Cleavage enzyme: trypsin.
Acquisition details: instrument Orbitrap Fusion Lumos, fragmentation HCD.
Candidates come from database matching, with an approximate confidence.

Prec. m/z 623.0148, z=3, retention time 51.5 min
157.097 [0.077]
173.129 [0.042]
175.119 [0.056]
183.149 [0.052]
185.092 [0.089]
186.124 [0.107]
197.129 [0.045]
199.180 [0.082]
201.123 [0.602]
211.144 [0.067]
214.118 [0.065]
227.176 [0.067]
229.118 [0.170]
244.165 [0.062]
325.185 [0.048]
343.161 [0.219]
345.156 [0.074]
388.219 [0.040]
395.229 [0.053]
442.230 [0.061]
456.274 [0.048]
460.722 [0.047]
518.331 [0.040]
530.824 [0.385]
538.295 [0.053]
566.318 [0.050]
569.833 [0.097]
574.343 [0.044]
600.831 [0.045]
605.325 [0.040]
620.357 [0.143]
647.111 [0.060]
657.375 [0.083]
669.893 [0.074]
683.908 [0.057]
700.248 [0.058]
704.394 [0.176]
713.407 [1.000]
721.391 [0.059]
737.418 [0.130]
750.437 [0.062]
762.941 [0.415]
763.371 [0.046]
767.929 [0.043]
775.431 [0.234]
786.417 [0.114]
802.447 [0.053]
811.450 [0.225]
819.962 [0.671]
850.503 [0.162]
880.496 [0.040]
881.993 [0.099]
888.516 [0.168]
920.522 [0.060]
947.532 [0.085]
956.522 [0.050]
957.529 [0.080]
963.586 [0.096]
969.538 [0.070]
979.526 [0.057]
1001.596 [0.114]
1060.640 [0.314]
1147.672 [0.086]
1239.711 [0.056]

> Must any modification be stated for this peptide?
Modifications to report: none.

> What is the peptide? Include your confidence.
DLNVSVTHLIAGEVGSKK
Probability correct: 0.99

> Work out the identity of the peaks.
y5	518.331
y7	704.394
y8	775.431
y8^2	388.219
y9	888.516
y10	1001.596
y11^2	569.833
y12	1239.711
y12^2	620.357
y13^2	669.893
y14^2	713.407
y15^2	762.941
y16^2	819.962
b2	229.118
b3	343.161
b4	442.230
b9	979.526
y16-NH3^2	811.450
b10-NH3^2	538.295
a2	201.123
internal VG	157.097
internal NV-CO	186.124
internal LI-CO	199.180
internal NV	214.118
internal LI	227.176

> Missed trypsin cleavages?
Yes, 1; the enzyme did not cut after K17.

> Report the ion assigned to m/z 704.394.
m/z 704.394 is labelled y7, which refers to the last 7 residues (GEVGSKK), charge 1+.

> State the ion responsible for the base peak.
The annotation at m/z 713.407 is y14^2, which stands for the last 14 residues (SVTHLIAGEVGSKK), charge 2+.